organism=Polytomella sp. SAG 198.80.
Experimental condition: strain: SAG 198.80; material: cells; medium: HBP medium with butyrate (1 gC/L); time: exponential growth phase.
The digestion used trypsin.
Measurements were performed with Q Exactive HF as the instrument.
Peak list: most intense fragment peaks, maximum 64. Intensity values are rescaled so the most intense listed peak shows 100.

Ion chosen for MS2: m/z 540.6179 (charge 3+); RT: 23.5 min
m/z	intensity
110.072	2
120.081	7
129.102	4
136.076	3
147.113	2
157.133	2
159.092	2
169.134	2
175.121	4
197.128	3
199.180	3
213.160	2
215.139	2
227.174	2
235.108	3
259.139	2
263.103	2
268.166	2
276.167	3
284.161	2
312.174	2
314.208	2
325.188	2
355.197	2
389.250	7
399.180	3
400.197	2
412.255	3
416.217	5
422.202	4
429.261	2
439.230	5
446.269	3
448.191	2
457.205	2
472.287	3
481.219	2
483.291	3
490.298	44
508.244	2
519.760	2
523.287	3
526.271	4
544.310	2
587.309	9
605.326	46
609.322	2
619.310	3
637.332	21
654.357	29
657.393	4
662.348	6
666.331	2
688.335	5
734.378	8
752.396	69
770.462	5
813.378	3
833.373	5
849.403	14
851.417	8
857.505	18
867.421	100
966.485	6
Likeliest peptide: KSPVAGNVDFDTLTR
Confidence in the match: 99%
Modifications: none
Matched intensity: 77%
Bond coverage: 10 of 14
Source protein: Cell division cycle protein 48 (PPAR00522_LOCUS7391, A0A6U0V8L6)
Explained peaks: 867.421 y7, 752.396 y6, 605.326 y5, 490.298 y4, 654.357 b7, 637.332 b7-NH3, 849.403 y7-H2O, 587.309 y5-H2O, 734.378 y6-H2O, 389.250 y3, 120.081 imm(F), 966.485 y8, 439.230 int(PVAGN), 175.121 y1, 483.291 b5, 235.108 int(DF-CO), 276.167 y2, 523.287 b6-NH3, 412.255 b4, 472.287 y4-H2O, 197.128 int(PV), 215.139 int(TL), 268.166 int(PVA), 355.197 int(SPVA), 325.188 int(PVAG), 169.134 int(PV-CO), 284.161 int(SPV), 259.139 y2-NH3, 263.103 int(DF)